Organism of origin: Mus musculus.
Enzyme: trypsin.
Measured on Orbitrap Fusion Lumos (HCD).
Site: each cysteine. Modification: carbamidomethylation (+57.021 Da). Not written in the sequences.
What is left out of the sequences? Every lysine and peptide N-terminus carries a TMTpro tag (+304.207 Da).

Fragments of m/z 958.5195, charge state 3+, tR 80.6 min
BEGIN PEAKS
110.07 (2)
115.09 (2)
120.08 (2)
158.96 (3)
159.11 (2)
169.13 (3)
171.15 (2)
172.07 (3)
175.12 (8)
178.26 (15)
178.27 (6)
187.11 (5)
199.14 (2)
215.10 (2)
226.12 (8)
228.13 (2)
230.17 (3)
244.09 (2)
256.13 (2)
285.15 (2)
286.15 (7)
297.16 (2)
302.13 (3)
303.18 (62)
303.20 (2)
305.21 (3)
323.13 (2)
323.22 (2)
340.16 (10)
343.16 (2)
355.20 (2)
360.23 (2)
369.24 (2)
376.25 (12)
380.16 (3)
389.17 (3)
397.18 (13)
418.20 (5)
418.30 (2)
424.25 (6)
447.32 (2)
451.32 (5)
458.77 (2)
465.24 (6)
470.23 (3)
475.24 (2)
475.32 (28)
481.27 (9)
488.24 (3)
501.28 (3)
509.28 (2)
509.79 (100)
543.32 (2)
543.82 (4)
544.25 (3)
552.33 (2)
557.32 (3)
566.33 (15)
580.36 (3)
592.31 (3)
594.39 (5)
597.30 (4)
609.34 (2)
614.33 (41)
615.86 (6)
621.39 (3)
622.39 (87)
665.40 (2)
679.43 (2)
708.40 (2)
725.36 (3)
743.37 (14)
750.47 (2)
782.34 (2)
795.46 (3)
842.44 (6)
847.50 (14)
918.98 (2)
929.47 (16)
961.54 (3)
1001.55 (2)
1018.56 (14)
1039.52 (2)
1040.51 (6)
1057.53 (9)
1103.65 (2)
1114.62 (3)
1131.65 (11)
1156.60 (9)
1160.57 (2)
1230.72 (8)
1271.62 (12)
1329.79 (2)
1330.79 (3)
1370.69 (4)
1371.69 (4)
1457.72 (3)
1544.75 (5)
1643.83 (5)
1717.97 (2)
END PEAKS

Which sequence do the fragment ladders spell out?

At charge 3+, a precursor m/z of 958.5195 gives a neutral mass of 2872.537 Da.

y ions, from the C-terminus, starting at water plus a proton (19.018):
y1 175.12: +156.10 = R
y2 303.18: +128.06 = Q
y3 418.20: +115.02 = D
y5 614.33: +196.13 = possibly P + V (order not shown)
y6 743.37: +129.04 = E
y7 842.44: +99.07 = V
y8 929.47: +87.03 = S
y9 1057.53: +128.06 = Q
y10 1156.60: +99.07 = V
y11 1271.62: +115.02 = D
y12 1370.69: +99.07 = V
y13 1457.72: +87.03 = S
y14 1544.75: +87.03 = S
y15 1643.83: +99.08 = V
From the end of the y ladder to the whole peptide (MH+): 1229.71 = a gap, left open

b series (read from the N-terminus; start 1.007, a proton):
b1 376.25: +375.24 = A with the terminal +304.21
b2 475.32: +99.07 = V
b3 622.39: +147.07 = F
b5 847.50: +225.11 = possibly P + Q (order not shown)
b6 961.54: +114.04 = N
b7 1018.56: +57.02 = G
b8 1131.65: +113.09 = L/I
b9 1230.72: +99.07 = V
b10 1329.79: +99.07 = V

Combined: AVF<gap 225.11>NGLVVSSVDVQSVE<gap 196.13>DQR. These steps give only the mass of each gap. Mass does not tell L from I, so L stands for either.

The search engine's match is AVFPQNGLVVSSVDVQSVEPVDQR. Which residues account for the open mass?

- PQ: calculated 225.111, observed 225.11
- PV: calculated 196.121, observed 196.13
Its calculated mass is 2872.526 Da, and the precursor gives 2872.537.

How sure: 99%
Explained peaks:
ion	m/z
F immonium	120.08
int VS-CO	159.11
int VV-CO	171.15
int NG	172.07
y1	175.12
int VS	187.11
int VV	199.14
int VD	215.10
int PQ	226.12
int VQ	228.13
int DQ	244.09
int NGL	285.15
y2-NH3	286.15
int SVD	302.13
y2	303.18
intact tag	305.21
int PQN	340.16
int DVQ	343.16
b1	376.25
int SSVD	389.17
int PQNG	397.18
y3	418.20
a2	447.32
b2	475.32
a3	594.39
y5-NH3	597.30
int PQNGLV	609.34
y5	614.33
b3	622.39
y6-H2O	725.36
y6	743.37
y7	842.44
b5	847.50
y8	929.47
b6	961.54
b7-NH3	1001.55
b7	1018.56
y9-H2O	1039.52
y9-NH3	1040.51
y9	1057.53
a8	1103.65
b8-NH3	1114.62
b8	1131.65
y10	1156.60
b9	1230.72
y11	1271.62
b10	1329.79
b10 M+1	1330.79
y12	1370.69
y12 M+1	1371.69
y13	1457.72
y14	1544.75
y15	1643.83